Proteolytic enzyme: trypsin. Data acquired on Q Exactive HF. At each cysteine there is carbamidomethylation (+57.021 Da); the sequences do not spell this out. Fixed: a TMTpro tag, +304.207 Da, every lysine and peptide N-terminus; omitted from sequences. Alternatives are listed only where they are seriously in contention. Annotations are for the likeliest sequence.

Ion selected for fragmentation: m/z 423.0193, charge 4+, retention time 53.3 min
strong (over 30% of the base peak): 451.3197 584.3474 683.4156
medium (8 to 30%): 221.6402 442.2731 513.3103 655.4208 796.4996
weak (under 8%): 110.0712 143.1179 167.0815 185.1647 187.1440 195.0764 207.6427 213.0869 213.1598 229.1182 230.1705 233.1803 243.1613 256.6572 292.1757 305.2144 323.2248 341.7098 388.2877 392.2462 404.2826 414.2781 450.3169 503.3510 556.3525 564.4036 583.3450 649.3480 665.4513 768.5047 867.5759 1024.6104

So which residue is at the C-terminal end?
Lysine, symbol K.

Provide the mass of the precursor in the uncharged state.
It is 1688.048 Da, since (m/z − 1.00728) × 4 gives that value.

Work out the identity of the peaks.
ion	m/z
y1	451.3197
y2	564.4036
y3	665.4513
b1	442.2731
b1++	221.6402
b2	513.3103
b3	584.3474
b4	683.4156
b5	796.4996
b7	1024.6104
a1	414.2781
a3	556.3525
a4	655.4208
a5	768.5047
int VL-CO	185.1647
int VL	213.1598
int VE	229.1182
Imm-H	110.0712
cleaved tag	305.2144

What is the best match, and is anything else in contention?
HAAVLVETIK
Confidence: secure
Other possibilities: nothing close

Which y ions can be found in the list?
y1, y2 and y3.